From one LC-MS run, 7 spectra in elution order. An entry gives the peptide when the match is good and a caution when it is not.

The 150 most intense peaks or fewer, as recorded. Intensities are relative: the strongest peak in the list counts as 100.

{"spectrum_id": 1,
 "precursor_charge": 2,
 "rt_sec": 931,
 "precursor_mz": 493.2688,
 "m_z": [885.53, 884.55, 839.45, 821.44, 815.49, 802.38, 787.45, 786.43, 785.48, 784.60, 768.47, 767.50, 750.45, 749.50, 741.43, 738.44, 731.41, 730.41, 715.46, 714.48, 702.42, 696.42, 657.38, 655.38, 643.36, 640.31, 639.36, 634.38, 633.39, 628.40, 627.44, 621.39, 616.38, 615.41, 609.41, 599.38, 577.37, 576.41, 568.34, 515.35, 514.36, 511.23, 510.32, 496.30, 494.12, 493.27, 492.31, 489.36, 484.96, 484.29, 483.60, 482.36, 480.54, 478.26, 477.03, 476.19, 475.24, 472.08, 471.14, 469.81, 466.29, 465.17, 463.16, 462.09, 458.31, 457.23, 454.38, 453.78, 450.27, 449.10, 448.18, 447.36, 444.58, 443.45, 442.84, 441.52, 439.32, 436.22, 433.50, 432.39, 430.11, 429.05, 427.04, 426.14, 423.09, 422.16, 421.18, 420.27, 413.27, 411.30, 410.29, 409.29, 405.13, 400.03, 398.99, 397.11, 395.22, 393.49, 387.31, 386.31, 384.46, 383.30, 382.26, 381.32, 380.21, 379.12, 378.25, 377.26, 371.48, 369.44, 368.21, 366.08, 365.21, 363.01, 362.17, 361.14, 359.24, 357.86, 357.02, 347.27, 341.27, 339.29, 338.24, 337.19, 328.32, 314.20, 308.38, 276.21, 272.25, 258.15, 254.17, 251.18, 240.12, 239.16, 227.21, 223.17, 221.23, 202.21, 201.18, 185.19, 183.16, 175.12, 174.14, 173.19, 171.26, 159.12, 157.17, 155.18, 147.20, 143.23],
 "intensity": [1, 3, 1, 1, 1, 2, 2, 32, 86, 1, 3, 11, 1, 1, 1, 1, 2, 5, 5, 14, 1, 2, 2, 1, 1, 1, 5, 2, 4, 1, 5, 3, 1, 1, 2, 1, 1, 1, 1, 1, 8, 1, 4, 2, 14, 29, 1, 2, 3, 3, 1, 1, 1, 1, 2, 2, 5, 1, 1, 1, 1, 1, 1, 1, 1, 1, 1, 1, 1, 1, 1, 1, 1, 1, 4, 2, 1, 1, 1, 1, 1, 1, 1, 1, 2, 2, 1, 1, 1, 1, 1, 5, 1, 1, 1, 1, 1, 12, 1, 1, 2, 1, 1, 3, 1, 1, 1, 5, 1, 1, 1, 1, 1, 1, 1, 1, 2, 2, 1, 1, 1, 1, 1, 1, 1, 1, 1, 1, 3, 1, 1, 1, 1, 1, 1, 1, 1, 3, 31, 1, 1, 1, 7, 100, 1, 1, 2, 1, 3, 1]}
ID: TVASLHTEK (very strong, 99%)
Mass error: -1.0 ppm
Observed mass: 984.523 Da
Termini: one end was not made by the enzyme
Marked peaks: y(1) = 147.20, a(2) = 173.19, b(2) = 201.18, b(3) = 272.25, y(3) = 377.26, y(3) isotope = 378.25, y(7)++ = 393.49, y(8)++ = 442.84, precursor-H2O++ = 484.29, y(4)-H2O = 496.30, y(4) = 514.36, y(4) isotope = 515.35, y(5) = 627.44, y(5) isotope = 628.40, y(6) = 714.48, y(6) isotope = 715.46, y(7)-H2O = 767.50, y(7) = 785.48, y(7) isotope = 786.43, y(8) = 884.55, y(8) isotope = 885.53

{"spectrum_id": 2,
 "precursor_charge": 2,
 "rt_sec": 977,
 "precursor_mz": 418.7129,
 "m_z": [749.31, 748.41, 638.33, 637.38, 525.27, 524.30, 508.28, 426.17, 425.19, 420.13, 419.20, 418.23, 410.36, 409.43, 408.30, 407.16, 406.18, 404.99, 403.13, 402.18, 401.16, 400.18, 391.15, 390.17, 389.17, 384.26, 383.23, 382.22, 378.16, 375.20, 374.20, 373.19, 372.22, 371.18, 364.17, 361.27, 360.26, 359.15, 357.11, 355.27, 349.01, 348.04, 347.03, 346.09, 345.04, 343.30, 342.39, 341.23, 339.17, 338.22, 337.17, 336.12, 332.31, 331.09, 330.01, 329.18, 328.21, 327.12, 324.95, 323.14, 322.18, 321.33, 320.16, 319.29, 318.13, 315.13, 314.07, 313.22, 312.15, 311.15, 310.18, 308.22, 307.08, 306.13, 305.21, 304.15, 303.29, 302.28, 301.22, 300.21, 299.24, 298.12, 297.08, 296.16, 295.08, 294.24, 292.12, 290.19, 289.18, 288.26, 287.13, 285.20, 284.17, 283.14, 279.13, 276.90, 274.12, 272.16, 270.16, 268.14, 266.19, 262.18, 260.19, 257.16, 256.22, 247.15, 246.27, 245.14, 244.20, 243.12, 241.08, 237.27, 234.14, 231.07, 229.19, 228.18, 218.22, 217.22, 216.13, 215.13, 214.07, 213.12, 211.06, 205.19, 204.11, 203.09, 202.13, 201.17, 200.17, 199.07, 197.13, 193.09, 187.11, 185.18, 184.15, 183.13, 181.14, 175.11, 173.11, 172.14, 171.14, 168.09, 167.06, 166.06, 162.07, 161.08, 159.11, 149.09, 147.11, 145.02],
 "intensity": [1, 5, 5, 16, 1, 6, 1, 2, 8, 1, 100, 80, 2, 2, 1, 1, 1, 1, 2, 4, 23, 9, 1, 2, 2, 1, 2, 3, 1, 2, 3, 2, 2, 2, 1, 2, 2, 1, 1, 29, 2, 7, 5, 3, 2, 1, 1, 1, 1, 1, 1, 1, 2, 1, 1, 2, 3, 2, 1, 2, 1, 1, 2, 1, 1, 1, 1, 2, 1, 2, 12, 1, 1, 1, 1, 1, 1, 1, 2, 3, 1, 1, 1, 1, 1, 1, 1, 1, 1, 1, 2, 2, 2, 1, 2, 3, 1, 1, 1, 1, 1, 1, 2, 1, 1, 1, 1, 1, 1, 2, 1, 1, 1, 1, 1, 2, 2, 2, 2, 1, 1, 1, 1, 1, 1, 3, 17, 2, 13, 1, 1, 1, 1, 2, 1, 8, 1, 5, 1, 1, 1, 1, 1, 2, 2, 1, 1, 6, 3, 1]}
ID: AQLVDM(diox)K (strong, 90%)
Mass error: +0.4 ppm
Observed mass: 835.411 Da
Marked peaks: y(1) = 147.11, a(2) = 172.14, b(2)-NH3 = 183.13, b(2) = 200.17, b(3)-NH3 = 296.16, y(2) = 310.18, b(3) = 313.22, y(3) = 425.19, y(3) isotope = 426.17, y(4) = 524.30, y(4) isotope = 525.27, y(5) = 637.38, y(5) isotope = 638.33, y(6)-NH3 = 748.41, y(6)-NH3 isotope = 749.31

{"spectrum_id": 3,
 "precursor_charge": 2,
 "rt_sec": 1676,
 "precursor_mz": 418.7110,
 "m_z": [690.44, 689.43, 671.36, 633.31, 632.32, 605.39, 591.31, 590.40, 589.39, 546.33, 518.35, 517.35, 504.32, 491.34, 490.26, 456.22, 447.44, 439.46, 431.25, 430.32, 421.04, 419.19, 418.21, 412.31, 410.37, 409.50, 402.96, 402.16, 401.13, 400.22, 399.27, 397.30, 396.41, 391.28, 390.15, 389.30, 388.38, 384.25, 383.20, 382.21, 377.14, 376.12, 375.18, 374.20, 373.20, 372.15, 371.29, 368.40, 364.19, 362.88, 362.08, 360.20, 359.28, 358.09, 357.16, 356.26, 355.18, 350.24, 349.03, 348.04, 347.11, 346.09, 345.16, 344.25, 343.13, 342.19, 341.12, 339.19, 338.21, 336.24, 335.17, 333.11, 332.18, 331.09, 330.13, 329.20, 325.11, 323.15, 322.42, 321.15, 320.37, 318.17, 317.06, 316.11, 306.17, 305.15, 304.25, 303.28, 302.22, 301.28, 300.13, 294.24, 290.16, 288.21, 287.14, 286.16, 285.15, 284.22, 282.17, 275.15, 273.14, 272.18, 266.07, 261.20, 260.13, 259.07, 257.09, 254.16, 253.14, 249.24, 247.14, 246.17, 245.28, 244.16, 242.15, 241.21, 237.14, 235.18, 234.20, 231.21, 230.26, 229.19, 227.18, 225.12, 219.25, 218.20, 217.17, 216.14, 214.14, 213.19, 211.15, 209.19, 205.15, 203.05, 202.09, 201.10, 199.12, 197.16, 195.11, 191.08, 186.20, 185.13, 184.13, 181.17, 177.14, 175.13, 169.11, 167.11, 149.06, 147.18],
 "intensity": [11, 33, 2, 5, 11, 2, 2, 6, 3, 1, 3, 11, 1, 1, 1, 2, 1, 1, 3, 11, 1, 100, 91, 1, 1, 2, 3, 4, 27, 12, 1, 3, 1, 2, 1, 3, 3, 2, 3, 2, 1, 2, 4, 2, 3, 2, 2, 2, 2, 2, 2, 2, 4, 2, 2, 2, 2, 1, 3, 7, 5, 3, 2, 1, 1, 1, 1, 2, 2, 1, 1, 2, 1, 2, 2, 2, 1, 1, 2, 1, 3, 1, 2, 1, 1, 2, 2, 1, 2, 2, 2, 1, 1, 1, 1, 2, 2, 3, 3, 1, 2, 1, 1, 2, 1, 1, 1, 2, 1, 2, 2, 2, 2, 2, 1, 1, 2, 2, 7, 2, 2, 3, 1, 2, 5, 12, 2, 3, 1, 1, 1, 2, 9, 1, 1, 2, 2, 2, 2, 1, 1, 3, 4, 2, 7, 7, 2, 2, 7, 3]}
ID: FGN(deam)SPVSK (very strong, 99%)
Mass error: -0.2 ppm
Observed mass: 835.407 Da
Marked peaks: y(1) = 147.18, a(2) = 177.14, b(2) = 205.15, y(2) = 234.20, y(4) = 430.32, y(4) isotope = 431.25, y(5) = 517.35, y(5) isotope = 518.35, y(6) = 632.32, y(6) isotope = 633.31, y(7) = 689.43

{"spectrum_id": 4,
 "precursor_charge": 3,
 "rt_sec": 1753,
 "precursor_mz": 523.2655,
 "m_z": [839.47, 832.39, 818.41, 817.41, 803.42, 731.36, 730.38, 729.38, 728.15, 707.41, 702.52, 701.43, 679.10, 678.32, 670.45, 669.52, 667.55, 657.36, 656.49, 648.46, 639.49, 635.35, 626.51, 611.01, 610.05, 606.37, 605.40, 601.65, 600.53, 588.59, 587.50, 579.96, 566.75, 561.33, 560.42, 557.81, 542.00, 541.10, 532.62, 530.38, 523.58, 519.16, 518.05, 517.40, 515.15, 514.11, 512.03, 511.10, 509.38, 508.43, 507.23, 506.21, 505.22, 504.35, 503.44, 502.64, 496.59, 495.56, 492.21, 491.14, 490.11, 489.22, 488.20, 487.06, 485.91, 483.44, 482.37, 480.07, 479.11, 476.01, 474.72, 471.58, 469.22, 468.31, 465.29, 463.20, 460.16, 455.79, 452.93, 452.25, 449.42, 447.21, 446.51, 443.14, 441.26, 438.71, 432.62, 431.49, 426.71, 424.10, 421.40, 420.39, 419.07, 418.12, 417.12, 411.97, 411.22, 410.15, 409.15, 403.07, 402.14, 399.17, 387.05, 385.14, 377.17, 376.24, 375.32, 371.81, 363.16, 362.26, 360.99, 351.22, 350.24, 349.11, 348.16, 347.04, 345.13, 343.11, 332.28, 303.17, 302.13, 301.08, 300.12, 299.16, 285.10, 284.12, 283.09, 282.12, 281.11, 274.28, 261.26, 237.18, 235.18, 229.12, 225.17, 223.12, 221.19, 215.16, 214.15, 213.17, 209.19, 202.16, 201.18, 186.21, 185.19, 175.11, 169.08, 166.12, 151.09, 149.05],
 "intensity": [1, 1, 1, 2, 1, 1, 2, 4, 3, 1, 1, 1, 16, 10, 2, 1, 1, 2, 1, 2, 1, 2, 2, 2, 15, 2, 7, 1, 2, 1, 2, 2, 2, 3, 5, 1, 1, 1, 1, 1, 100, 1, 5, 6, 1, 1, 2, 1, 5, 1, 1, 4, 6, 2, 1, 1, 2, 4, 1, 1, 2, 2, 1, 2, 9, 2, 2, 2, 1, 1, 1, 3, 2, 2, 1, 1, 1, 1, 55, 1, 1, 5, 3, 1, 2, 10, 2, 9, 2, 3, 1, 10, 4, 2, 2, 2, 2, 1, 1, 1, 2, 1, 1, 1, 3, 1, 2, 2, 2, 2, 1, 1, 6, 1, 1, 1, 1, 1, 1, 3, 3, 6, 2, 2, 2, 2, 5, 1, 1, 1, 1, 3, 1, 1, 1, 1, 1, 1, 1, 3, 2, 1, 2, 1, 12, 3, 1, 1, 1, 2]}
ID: LVHVEEPHTETVR with a sodium ion in place of a proton (+21.982 Da) (unlocalised) (strong, 90%)
Observed mass: 1566.775 Da
Marked peaks: y(1) = 175.11, a(2) = 185.19, b(2) = 213.17, y(2) = 274.28, b(3) = 350.24, b(3) isotope = 351.22, y(3) = 375.32, y(7)++ = 420.39, y(11)+++ = 452.93, y(12)+++ = 485.91, y(4) = 504.35, precursor-H2O+++ = 517.40, y(5) = 605.40, y(5) isotope = 606.37, y(10)++ = 610.05, y(11)++ = 678.32, b(6) = 729.38, b(6) isotope = 730.38

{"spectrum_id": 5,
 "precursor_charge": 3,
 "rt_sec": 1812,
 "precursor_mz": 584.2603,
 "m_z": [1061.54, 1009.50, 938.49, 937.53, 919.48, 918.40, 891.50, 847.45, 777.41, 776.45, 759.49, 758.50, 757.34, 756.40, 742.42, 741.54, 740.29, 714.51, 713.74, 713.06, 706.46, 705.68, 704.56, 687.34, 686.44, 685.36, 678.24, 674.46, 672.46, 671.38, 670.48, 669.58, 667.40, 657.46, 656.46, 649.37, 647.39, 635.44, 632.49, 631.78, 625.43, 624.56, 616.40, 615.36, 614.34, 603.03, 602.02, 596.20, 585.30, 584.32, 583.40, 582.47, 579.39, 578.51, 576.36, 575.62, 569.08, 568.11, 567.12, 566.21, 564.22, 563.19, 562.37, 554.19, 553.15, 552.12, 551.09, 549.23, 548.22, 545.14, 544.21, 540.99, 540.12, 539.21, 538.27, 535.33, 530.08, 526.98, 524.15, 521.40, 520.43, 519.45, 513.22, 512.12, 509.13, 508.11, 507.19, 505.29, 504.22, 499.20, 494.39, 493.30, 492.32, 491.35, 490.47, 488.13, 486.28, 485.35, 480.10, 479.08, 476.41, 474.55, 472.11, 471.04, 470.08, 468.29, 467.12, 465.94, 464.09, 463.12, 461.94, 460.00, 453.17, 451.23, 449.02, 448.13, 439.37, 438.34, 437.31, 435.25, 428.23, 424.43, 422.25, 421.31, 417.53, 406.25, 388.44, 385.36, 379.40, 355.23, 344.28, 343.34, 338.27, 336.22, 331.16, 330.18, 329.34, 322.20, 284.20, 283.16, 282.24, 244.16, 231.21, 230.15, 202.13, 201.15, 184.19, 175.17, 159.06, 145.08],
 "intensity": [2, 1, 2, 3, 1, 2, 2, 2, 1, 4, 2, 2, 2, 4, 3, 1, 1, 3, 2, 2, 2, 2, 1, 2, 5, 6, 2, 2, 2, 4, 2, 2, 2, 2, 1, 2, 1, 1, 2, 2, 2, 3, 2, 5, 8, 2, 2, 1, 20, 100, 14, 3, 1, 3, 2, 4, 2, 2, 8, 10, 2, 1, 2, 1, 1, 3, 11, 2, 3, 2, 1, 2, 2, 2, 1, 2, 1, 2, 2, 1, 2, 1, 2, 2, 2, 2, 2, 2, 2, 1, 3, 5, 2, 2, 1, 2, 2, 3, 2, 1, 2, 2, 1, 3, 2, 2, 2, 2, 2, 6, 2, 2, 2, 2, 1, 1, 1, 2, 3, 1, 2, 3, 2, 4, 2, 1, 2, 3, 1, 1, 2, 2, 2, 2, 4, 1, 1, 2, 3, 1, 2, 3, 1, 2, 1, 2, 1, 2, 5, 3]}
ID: unidentified
Observed mass: 1749.759 Da

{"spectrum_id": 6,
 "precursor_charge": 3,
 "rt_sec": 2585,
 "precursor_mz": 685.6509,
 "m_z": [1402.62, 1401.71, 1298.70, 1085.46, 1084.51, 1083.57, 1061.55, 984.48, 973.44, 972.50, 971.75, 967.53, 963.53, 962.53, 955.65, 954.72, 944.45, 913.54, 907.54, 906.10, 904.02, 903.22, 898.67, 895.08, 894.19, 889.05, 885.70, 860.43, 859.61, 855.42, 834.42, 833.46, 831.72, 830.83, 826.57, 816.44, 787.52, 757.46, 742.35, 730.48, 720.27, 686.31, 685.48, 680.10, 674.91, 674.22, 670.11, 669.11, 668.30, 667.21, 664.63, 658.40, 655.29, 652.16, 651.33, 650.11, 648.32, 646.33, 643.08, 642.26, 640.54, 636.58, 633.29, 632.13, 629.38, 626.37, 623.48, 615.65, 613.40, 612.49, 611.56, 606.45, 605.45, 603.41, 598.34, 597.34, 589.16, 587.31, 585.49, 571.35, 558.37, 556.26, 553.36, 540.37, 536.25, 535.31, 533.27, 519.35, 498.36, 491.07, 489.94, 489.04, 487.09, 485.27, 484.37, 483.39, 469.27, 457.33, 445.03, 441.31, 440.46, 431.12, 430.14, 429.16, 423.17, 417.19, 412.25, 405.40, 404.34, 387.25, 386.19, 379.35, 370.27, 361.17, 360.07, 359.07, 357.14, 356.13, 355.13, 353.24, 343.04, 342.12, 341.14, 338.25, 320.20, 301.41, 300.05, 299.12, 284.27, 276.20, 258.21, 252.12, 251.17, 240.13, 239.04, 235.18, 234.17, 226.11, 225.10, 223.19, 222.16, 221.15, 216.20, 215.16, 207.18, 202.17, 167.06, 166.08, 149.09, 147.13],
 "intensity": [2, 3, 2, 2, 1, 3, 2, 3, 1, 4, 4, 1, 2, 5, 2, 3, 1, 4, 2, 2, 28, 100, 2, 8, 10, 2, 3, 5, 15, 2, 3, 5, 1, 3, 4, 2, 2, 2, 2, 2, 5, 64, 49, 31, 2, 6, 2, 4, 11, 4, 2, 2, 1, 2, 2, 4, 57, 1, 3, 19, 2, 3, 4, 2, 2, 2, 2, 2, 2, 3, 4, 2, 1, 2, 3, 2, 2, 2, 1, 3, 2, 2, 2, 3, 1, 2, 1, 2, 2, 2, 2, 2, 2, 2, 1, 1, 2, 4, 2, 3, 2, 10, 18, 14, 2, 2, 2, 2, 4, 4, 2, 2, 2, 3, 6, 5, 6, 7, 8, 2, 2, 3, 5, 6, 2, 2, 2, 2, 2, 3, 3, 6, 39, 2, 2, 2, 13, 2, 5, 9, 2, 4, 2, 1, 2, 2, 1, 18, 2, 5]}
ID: IHSGSFQSQVELSNDQEK with a sodium ion in place of a proton (+21.982 Da); the site is not settled (strong, 90%)
Observed mass: 2053.931 Da
Marked peaks: y(1) = 147.13, a(2) = 223.19, b(2)-NH3 = 234.17, b(2) = 251.17, y(2)-H2O = 258.21, y(2) = 276.20, b(3) = 338.25, y(3) = 404.34, y(3) isotope = 405.40, y(5) = 633.29, y(17)+++ = 648.32, b(12)++ = 668.30, y(6) = 720.27, b(7) = 757.46, y(13)++ = 787.52, y(14)++ = 830.83, y(7) = 833.46, y(7) isotope = 834.42, y(15)++ = 859.61, y(16)-H2O++ = 894.19, y(16)++ = 903.22, y(8) = 984.48, y(9) = 1083.57, y(9) isotope = 1084.51, y(11) = 1298.70

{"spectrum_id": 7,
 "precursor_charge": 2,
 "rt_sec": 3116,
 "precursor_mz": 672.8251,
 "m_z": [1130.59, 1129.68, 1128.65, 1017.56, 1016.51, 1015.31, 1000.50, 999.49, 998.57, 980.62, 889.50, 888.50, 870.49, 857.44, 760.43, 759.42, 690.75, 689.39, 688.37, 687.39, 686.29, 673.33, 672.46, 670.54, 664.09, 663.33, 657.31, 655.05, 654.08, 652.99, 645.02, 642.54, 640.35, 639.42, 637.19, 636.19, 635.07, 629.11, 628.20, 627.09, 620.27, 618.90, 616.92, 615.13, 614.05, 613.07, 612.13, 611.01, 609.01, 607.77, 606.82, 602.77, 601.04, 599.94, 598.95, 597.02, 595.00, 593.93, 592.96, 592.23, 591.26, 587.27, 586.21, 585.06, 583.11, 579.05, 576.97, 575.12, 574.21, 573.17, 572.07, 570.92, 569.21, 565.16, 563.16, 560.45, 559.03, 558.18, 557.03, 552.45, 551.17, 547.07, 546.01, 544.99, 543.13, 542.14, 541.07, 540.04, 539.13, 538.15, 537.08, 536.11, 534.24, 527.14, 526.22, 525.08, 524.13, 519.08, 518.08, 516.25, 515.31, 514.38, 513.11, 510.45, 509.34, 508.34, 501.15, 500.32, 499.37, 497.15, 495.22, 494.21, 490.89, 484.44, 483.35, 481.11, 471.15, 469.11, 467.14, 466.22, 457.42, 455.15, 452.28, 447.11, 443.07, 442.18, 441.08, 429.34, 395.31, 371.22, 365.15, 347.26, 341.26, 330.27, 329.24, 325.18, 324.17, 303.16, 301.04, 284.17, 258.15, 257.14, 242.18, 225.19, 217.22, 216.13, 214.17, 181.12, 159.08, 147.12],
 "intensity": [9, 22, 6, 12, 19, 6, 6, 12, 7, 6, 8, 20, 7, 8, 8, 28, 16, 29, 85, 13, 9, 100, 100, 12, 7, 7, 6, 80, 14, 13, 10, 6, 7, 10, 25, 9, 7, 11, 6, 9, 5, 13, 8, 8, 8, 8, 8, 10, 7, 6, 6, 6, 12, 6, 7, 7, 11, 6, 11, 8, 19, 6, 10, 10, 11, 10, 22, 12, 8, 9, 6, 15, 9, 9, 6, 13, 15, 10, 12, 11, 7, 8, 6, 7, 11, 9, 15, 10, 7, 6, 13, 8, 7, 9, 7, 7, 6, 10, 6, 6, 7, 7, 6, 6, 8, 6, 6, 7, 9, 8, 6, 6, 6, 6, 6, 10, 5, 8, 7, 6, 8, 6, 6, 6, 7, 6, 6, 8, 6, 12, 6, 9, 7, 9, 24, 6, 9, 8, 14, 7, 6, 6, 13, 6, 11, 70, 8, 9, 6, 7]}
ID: SQLQEAPPEW(diox)K (strong, 90%)
Mass error: -0.1 ppm
Observed mass: 1343.636 Da
Marked peaks: y(1) = 147.12, b(2) = 216.13, b(3) = 329.24, y(2)-H2O = 347.26, y(2) = 365.15, b(4) = 457.42, y(3) = 494.21, y(4) = 591.26, y(4) isotope = 592.23, b(6) = 657.31, y(5) = 688.37, y(5) isotope = 689.39, y(6) = 759.42, y(6) isotope = 760.43, y(7)-H2O = 870.49, y(7) = 888.50, y(7) isotope = 889.50, b(9) = 980.62, y(8)-H2O = 998.57, y(8)-NH3 = 999.49, y(8)-NH3 isotope = 1000.50, y(8) = 1016.51, y(8) isotope = 1017.56, y(9) = 1129.68, y(9) isotope = 1130.59

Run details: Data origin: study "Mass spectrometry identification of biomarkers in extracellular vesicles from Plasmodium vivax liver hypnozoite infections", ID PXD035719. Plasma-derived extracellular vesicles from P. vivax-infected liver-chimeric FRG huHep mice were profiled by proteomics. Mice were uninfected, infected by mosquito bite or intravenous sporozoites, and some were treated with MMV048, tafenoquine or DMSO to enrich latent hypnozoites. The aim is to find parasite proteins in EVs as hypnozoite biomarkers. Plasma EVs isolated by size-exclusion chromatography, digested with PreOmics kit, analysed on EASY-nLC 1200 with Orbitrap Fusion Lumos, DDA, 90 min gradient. Digestion: trypsin. Instrument: Orbitrap Fusion Lumos; fragmentation: HCD. MS2 resolution: low (0.5 m/z tolerance).